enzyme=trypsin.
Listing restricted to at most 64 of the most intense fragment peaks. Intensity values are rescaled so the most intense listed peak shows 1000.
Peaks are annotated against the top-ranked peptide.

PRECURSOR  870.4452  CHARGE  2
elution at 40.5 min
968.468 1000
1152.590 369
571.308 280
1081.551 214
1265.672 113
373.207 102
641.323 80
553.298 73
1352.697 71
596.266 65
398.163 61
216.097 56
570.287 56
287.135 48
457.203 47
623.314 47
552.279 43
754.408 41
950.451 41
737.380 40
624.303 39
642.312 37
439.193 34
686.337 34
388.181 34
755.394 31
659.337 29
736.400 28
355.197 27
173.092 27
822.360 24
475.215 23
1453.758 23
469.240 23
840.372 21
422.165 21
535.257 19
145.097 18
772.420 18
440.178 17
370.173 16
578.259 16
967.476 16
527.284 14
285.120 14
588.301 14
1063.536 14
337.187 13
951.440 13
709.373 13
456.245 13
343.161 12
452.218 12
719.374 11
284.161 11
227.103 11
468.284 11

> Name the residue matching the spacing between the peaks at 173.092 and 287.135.
Difference 114.043, in line with asparagine (N) (residue mass 114.043).

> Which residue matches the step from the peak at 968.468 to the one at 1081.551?
With a residue mass of 113.084, leucine or isoleucine (L/I) matches the gap of 113.083.

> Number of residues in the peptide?
Residue count: 17.

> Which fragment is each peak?
373.207 y(3) +PEK
571.308 y(5) +PT
686.337 y(6) +D
968.468 y(9) +PGQ
1081.551 y(10) +L
1152.590 y(11) +A
1265.672 y(12) +I
1352.697 y(13) +S
1453.758 y(14) +T
173.092 b(2) +TA
287.135 b(3) +N
388.181 b(4) +T
475.215 b(5) +S
588.301 b(6) +I
659.337 b(7) +A
772.420 b(8) +L
355.197 y(3)-18
456.245 y(4)-18
553.298 y(5)-18
950.451 y(9)-18
951.440 y(9)-17
1063.536 y(10)-18
370.173 b(4)-18
457.203 b(5)-18
570.287 b(6)-18
641.323 b(7)-18
642.312 b(7)-17
754.408 b(8)-18
755.394 b(8)-17
145.097 a(2)
216.097 int. NT
227.103 int. PE
596.266 int. PGQDPT

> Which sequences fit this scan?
{"TANTSIALPGQDPTPEK": "99%"}

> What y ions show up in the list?
y3, y5, y6, y9, y10, y11, y12, y13 and y14.